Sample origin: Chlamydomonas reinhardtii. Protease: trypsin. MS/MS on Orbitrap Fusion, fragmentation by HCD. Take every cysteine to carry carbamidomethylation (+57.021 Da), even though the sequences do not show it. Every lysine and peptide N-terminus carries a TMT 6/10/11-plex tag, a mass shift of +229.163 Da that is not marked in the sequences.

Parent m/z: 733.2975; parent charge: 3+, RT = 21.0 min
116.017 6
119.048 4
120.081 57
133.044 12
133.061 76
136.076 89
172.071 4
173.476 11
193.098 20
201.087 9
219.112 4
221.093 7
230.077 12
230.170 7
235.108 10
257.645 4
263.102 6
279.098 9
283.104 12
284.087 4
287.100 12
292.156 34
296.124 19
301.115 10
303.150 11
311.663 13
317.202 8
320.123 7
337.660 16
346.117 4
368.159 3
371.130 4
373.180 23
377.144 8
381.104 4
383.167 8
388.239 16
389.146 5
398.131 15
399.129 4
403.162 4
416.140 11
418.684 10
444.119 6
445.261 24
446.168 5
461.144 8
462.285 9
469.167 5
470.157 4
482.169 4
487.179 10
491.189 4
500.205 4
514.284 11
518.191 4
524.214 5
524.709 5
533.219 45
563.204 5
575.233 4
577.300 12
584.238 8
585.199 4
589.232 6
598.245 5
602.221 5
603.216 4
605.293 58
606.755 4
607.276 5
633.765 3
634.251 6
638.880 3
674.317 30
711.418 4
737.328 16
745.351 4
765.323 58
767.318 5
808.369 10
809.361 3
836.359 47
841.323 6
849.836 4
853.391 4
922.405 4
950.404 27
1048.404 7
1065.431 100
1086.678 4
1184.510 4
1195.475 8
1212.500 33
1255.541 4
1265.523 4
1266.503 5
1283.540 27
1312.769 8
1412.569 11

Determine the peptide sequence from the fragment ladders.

Since the precursor at m/z 733.2975 has charge 3+, its neutral mass is 2196.871 Da.

b series (read from the N-terminus; start 1.007, a proton):
b1 317.202: +316.195 = S with the terminal +229.16
b2 388.239: +71.037 = A
b3 445.261: +57.022 = G
b4 605.293: +160.032 = C(+57.02)
b5 765.323: +160.030 = C(+57.02)
b6 836.359: +71.036 = A
b7 950.404: +114.045 = N
b8 1065.431: +115.027 = D
b9 1212.500: +147.069 = F
b10 1283.540: +71.040 = A
b11 1412.569: +129.029 = E
Spacing between the final b ion and MH+ minus water: 767.30 = a stretch of undetermined residues

Combined: SAGCCANDFAE[767.30]. These steps give only the mass of each gap.

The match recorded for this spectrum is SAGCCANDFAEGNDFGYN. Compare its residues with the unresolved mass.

767.30 Da is GNDFGYN, whose residues add up to 767.287.
Calculated mass 2196.868 Da; observed 2196.871 Da.

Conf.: 99%
Peaks accounted for: 1065.431 (b8), 136.076 (imm(Y)), 133.061 (y1), 765.323 (b5), 605.293 (b4), 120.081 (imm(F)), 836.359 (b6), 1212.500 (b9), 950.404 (b7), 1283.540 (b10), 445.261 (b3), 193.098 (internal GY-CO), 296.124 (y2), 737.328 (a5), 388.239 (b2), 133.044 (imm(C(cam))), 287.100 (internal GND), 577.300 (a4), 230.077 (internal ND), 416.140 (internal EGND), 1412.569 (b11), 808.369 (a6), 301.115 (internal AND), 235.108 (internal DF-CO), 201.087 (internal AE), 279.098 (y2-NH3), 461.144 (internal CAND), 377.144 (internal NDF), 317.202 (b1), 1195.475 (b9-NH3), 221.093 (internal GY), 1048.404 (b8-NH3), 320.123 (internal DFG), 230.170 (intact tag), 263.102 (internal DF), 1266.503 (b10-NH3), 346.117 (internal CAN), 922.405 (a7), 172.071 (internal GN), 1184.510 (a9), 219.112 (internal FA), 1255.541 (a10), 1265.523 (b10-H2O), 368.159 (internal FGY)